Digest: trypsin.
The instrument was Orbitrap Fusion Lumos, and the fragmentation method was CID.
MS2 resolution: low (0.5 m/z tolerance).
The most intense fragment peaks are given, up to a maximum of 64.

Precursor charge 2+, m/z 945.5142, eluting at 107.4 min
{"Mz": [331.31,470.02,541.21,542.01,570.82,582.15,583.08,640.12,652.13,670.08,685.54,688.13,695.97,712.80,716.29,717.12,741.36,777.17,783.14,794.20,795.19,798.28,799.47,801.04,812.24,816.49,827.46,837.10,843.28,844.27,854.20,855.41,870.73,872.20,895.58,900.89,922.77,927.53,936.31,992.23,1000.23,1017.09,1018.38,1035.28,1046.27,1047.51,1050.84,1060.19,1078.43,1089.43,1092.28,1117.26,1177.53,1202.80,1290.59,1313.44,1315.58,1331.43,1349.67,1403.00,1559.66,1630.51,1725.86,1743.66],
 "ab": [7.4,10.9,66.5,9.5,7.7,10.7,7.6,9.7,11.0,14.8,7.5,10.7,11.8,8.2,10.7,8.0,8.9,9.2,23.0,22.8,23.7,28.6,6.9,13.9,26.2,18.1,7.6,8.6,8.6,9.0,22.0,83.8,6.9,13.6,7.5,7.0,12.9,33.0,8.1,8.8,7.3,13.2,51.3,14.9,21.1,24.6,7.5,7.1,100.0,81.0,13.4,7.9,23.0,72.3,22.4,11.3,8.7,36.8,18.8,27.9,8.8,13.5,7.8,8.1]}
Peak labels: {"331.31": "y3", "470.02": "b5-H2O", "541.21": "y5", "640.12": "y6", "670.08": "b7-H2O", "688.13": "b7", "741.36": "y7", "783.14": "b8-H2O", "798.28": "y8", "799.47": "y8 iso1", "801.04": "b8", "854.20": "b9-H2O", "855.41": "y9", "872.20": "b9", "936.31": "precursor-H2O^2+", "1000.23": "y10-H2O", "1018.38": "y10", "1035.28": "b10", "1089.43": "y11", "1092.28": "b11", "1202.80": "y12", "1315.58": "y13", "1331.43": "b14-H2O", "1349.67": "b14", "1559.66": "b16", "1630.51": "b17", "1725.86": "b18-H2O", "1743.66": "b18"}
Interpretation: EGSDVSIIAYGGTVPLALK (prob. 99%)
Modifications: none
Formula: C85H140N20O28
Precursor error: -0.4 ppm
Explained intensity: 54%
Neutral mass: 1889.014 Da